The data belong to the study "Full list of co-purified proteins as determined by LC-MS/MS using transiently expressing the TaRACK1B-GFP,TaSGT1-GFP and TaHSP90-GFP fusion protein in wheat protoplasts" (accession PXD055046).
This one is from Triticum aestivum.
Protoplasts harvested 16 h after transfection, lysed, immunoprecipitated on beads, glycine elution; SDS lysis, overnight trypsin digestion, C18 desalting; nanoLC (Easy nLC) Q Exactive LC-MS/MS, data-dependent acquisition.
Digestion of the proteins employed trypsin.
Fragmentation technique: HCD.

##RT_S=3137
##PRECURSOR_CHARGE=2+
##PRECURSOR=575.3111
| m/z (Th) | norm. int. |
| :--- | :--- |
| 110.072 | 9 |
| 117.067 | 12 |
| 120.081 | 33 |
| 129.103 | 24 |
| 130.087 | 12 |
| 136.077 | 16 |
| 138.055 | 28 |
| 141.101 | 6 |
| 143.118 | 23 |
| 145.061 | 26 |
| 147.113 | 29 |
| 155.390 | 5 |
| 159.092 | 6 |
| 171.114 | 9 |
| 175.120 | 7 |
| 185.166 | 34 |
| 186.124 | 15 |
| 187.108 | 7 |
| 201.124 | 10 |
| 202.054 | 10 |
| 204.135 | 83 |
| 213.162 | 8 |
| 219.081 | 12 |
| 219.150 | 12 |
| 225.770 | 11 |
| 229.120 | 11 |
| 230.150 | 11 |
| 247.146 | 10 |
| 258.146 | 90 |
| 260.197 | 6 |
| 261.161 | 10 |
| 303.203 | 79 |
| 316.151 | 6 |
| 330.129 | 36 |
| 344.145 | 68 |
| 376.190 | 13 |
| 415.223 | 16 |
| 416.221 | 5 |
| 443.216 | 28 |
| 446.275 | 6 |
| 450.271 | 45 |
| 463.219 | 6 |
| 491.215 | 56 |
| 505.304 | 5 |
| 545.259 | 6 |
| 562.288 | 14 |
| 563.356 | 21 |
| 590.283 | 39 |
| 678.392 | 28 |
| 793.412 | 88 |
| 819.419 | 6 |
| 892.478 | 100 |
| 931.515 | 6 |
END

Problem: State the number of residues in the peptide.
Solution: 11 amino acid residues.

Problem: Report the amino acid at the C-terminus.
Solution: Lysine, symbol K.

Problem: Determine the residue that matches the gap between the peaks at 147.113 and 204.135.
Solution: They sit 57.022 apart, and that matches glycine (G) (residue mass 57.021).

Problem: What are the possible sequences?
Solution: SGIVDDLFVGK (prob. 99%)

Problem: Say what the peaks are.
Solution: y1 +K (147.11) | y2 +G (204.14) | y3 +V (303.20) | y4 +F (450.27) | y5 +L (563.36) | y7 +DD (793.41) | y8 +V (892.48) | b2 +SG (145.06) | b3 +I (258.15) | y1-H2O (129.10) | y1-NH3 (130.09) | y2-H2O (186.12) | y2-NH3 (187.11) | a2 (117.07) | a3 (230.15) | int. GI-CO (143.12) | int. GI (171.11) | int. IV-CO (185.17) | int. DL-CO (201.12) | int. IV (213.16) | int. FV-CO (219.15) | int. DL (229.12) | int. FV (247.15) | int. LF (261.16) | int. VDD (330.13) | int. DDL (344.15) | int. DLF (376.19) | int. IVDD (443.22) | int. DDLF (491.22) | imm(F) (120.08)

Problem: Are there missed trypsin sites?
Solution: No site was missed.

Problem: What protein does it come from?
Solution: Ribulose bisphosphate carboxylase/oxygenase activase, chloroplastic (LOC123054847, A0A3B6DPB7), residues 111 to 121 (not unique: other genes encoding it, 3).